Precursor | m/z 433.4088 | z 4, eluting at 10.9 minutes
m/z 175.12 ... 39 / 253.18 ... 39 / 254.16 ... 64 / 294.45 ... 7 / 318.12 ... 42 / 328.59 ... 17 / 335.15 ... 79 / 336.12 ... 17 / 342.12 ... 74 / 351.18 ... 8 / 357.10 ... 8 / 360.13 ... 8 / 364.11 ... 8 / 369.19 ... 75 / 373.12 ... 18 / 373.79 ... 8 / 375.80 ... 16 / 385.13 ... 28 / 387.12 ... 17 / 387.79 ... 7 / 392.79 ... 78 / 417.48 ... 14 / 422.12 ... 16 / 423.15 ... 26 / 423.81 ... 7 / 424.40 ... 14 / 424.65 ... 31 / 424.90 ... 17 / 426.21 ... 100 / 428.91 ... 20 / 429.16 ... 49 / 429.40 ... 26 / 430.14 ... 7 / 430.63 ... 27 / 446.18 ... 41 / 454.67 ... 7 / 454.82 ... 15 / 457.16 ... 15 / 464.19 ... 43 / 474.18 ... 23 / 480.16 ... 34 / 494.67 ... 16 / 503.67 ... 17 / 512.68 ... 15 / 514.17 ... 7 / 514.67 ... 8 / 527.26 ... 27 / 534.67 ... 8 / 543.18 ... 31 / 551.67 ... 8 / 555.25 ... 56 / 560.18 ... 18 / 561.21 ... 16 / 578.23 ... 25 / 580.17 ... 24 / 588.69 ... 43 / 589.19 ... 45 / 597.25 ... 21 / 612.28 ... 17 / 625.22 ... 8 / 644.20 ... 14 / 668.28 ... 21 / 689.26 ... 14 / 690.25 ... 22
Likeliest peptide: RPDGEGC(+57.02)VDENEC(+57.02)R, carrying a calcium ion in place of two protons (+37.947 Da) at an undetermined site (high)
Protein match: Fibrillin-2 (FBN2, P35556)
Residues: 2330-2343
Protein's organism: Homo sapiens
Ions assigned:
175.12	y1
254.16	b2
318.12	y2-NH3
335.15	y2
351.18	b3-H2O
369.19	b3
422.12	y6-NH3^2
426.21	b4
428.91	parent-H2O^4
429.16	parent-NH3^4
429.40	parent-NH3^4 isotope
430.63	y6^2
446.18	y3-H2O
464.19	y3
480.16	y7^2
503.67	b9-H2O^2
512.68	b9^2
527.26	a5
551.67	y8-NH3^2
555.25	b5
560.18	y8^2
561.21	y4-NH3
578.23	y4
580.17	y9-NH3^2
588.69	y9^2
589.19	y9^2 isotope
612.28	b6
625.22	b11-H2O^2
644.20	y10-H2O^2
689.26	y5-H2O
690.25	y5-NH3

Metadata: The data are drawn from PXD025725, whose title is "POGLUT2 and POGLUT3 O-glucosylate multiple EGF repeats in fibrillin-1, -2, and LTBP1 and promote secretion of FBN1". organism=Homo sapiens. Experimental condition: strain: HEK293T; material: recombinant protein purified from conditioned medium; genotype: wild type; protein: FBN2 C-terminal fragment. The proteins underwent trypsin digestion. These are HCD spectra acquired on Q Exactive.